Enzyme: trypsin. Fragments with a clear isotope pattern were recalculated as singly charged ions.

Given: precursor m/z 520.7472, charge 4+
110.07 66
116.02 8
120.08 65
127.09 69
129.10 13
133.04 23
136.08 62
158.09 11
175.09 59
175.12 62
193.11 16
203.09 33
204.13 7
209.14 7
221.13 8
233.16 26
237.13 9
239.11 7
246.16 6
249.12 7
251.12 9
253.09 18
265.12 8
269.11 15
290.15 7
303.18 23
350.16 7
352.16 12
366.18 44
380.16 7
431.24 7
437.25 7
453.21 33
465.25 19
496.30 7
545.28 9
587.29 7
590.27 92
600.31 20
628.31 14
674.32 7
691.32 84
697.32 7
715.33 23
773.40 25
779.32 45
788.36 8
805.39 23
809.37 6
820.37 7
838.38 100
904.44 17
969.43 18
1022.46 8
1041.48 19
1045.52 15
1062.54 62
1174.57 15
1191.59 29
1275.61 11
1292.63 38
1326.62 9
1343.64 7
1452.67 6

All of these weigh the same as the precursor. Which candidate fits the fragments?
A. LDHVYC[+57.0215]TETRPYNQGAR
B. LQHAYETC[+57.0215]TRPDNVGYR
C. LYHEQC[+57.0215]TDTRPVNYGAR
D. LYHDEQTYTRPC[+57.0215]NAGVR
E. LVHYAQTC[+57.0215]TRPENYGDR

LDHVYC[+57.0215]TETRPYNQGAR, choice A. Totals of matched b and y ions: 13 for A, 2 for B, 3 for C, 2 for D and 2 for E.

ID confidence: 0.99
What each peak is:
175.12,y1+
246.16,y2+
303.18,y3+
431.24,y4+
545.28,y5+
805.39,y7+
1062.54,y9+
1191.59,y10+
1292.63,y11+
1452.67,y12+
366.18,b3+
465.25,b4+
628.31,b5+
158.09,y1-NH3+
691.32,y6-NH3+
1045.52,y9-NH3+
1174.57,y10-NH3+
587.29,y10-H2O++
1275.61,y11-NH3+
437.25,a4+
600.31,a5+
209.14,internal HV-CO
237.13,internal HV
253.09,internal DH
352.16,internal DHV
110.07,immonium H
133.04,immonium C(cam)
136.08,immonium Y